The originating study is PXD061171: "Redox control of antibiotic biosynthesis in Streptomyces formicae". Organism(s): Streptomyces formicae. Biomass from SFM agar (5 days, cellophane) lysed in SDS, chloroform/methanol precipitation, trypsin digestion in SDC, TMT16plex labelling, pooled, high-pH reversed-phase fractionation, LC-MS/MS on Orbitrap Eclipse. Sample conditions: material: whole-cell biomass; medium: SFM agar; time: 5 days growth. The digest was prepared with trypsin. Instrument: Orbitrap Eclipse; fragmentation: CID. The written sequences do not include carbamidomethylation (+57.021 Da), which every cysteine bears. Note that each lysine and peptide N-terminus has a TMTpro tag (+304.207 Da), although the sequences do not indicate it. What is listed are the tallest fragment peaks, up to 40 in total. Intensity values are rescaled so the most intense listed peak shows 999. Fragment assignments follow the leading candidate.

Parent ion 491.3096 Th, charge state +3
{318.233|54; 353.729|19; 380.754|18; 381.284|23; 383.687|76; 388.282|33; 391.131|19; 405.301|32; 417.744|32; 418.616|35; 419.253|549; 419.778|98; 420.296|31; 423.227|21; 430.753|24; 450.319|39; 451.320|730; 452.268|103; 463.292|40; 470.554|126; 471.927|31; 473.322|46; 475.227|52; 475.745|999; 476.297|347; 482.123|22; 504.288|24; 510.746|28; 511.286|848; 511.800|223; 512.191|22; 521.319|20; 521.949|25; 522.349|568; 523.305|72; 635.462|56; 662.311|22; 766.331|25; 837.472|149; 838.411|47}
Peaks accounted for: y1 (451.32), y2 (522.35), y3 (635.46), y3^2 (318.23), y4^2 (353.73), b2 (419.25), b6 (837.47), y5-NH3^2 (380.75)
Best candidate: GGLYAALAK
How sure: very likely
Modifications: only the fixed ones
Elemental formula: C56[13C]14H116N12[15N]4O17
Intensity explained: 37%
Residues whose order the peaks leave open: G1-G2, L3-A5